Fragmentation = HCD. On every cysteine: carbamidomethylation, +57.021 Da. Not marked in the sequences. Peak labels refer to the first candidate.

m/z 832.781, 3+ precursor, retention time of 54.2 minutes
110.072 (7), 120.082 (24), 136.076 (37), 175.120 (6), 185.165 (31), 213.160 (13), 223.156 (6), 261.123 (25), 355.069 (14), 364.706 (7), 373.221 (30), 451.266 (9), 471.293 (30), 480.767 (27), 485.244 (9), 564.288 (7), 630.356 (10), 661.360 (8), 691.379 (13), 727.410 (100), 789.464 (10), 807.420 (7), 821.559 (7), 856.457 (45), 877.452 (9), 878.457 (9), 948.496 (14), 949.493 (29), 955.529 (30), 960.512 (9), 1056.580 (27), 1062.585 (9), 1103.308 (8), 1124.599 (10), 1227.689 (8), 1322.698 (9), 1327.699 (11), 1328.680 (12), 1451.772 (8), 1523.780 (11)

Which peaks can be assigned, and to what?
175.120 y1+ | 373.221 y3+ | 630.356 y6+ | 727.410 y7+ | 856.457 y8+ | 955.529 y9+ | 1056.580 y10+ | 451.266 b4+ | 789.464 b7+ | 960.512 b9+ | 480.767 b9++ | 1327.699 b12+ | 1523.780 b14-H2O+ | 223.156 a2+ | 110.072 imm. H | 120.082 imm. F | 136.076 imm. Y

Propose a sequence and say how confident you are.
HIISPLQNGYFGLTVEPSAVPTR
Probability: 0.99
Other candidates: -

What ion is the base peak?
The ion y7+ gives the peak at m/z 727.410; it corresponds to the last 7 residues (PSAVPTR), charge 1+.